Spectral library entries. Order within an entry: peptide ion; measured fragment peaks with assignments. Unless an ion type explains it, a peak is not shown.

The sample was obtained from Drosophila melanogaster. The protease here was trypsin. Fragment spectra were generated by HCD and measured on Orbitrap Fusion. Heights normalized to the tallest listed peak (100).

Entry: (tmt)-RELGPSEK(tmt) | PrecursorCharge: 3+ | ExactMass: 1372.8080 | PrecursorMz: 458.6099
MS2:
193.6395; 12 <b1++>
230.1703; 63 <whole tag>
258.1607; 23 <b2++>
343.2135; 15 <b4++>
345.2059; 15 <y4++>
376.2759; 61 <y1>
391.7398; 9 <b5++>
485.7798; 15 <y7-H2O++>
498.2878; 81 <b2-NH3>
499.7774; 13 <b7++>
505.3188; 47 <y2>
574.3403; 12 <y3-H2O>
592.3510; 100 <y3>
611.3727; 28 <b3-NH3>
668.3938; 82 <b4-NH3>
685.4202; 12 <b4>
689.4039; 31 <y4>
746.4254; 23 <y5>
Match probability: 0.99

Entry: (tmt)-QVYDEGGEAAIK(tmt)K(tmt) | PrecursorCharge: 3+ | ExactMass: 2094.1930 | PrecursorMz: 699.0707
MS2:
230.1703; 100 <whole tag>
330.2339; 26 <a1>
358.2288; 76 <b1>
376.2757; 48 <y1>
423.8125; 10 <y3++>
429.3023; 13 <a2>
457.2974; 43 <b2>
459.3310; 15 <y4++>
494.8497; 30 <y5++>
616.3926; 23 <y8++>
620.3609; 18 <b3>
680.9142; 40 <y9++>
693.0692; 10 <precursor-H2O+++>
693.4003; 16 <precursor-NH3+++>
733.5342; 28 <y2>
735.3881; 60 <b4>
738.4276; 16 <y10++>
819.9598; 36 <y11++>
846.6186; 16 <y3>
860.4698; 11 <b12++>
864.4308; 20 <b5>
869.4945; 33 <y12++>
917.6559; 15 <y4>
921.4529; 9 <b6>
978.4737; 15 <b7>
988.6929; 11 <y5>
1107.5166; 19 <b8>
1178.5533; 11 <b9>
1231.7787; 9 <y8>
1249.5912; 12 <b10>
Match probability: 0.99